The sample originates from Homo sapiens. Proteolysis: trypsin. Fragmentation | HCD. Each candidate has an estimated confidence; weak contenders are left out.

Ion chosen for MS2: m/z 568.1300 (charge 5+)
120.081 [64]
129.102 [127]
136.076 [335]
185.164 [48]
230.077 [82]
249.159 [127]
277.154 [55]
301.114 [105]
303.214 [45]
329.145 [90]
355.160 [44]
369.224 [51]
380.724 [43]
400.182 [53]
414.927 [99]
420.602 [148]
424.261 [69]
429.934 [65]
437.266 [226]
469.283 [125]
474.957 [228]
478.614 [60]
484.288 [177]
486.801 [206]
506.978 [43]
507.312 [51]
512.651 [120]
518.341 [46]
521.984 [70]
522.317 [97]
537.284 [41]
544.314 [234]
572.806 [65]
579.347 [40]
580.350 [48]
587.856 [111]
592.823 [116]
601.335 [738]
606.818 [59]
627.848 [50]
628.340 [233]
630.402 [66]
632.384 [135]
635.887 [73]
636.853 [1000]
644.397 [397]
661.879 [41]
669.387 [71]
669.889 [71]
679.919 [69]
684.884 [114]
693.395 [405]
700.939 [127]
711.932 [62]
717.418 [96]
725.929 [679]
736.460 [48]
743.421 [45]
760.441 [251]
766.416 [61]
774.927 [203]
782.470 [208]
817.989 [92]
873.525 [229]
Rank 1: KAKSNRKLTFLYLANDVIQNSKRK via the M+1 peak, strong, 90%
Modifications: none
Formula: C126H215N39O35
Theoretical neutral mass: 2834.6243 Da
Explained intensity: 80%
Cleavages seen: 12 of 23
Source protein: Regulation of nuclear pre-mRNA domain-containing protein 1B (RPRD1B, Q9NQG5)
Species: Homo sapiens
Order not shown by the fragments: K1-F10, S21-K22, R23-K24
Fragment annotation:
120.081 [64] <Imm-F>
129.102 [127] <y1-H2O>
136.076 [335] <Imm-Y>
185.164 [48] <?>
230.077 [82] <internal ND>
249.159 [127] <internal LY-CO>
277.154 [55] <internal LY>
301.114 [105] <internal AND>
303.214 [45] <y2>
329.145 [90] <internal NDV>
355.160 [44] <?>
369.224 [51] <?>
380.724 [43] <y6^2>
400.182 [53] <internal ANDV>
414.927 [99] <?>
420.602 [148] <?>
424.261 [69] <?>
429.934 [65] <b11^3>
437.266 [226] <y7^2>
469.283 [125] <?>
474.957 [228] <?>
478.614 [60] <?>
484.288 [177] <b12^3>
486.801 [206] <y8^2>
506.978 [43] <?>
507.312 [51] <?>
512.651 [120] <?>
518.341 [46] <y4>
521.984 [70] <b13^3>
522.317 [97] <b13^3 isotope>
537.284 [41] <?>
544.314 [234] <y9^2>
572.806 [65] <?>
579.347 [40] <b10-NH3^2>
580.350 [48] <?>
587.856 [111] <b10^2>
592.823 [116] <y10-NH3^2>
601.335 [738] <y10^2>
606.818 [59] <?>
627.848 [50] <y11-H2O^2>
628.340 [233] <y11-NH3^2>
630.402 [66] <?>
632.384 [135] <y5>
635.887 [73] <b11-NH3^2>
636.853 [1000] <y11^2>
644.397 [397] <b11^2>
661.879 [41] <?>
669.387 [71] <?>
669.889 [71] <?>
679.919 [69] <?>
684.884 [114] <y12-NH3^2>
693.395 [405] <y12^2>
700.939 [127] <?>
711.932 [62] <?>
717.418 [96] <b12-NH3^2>
725.929 [679] <b12^2>
736.460 [48] <?>
743.421 [45] <y6-NH3>
760.441 [251] <y6>
766.416 [61] <y13-NH3^2>
774.927 [203] <y13^2>
782.470 [208] <b13^2>
817.989 [92] <b14^2>
873.525 [229] <y7>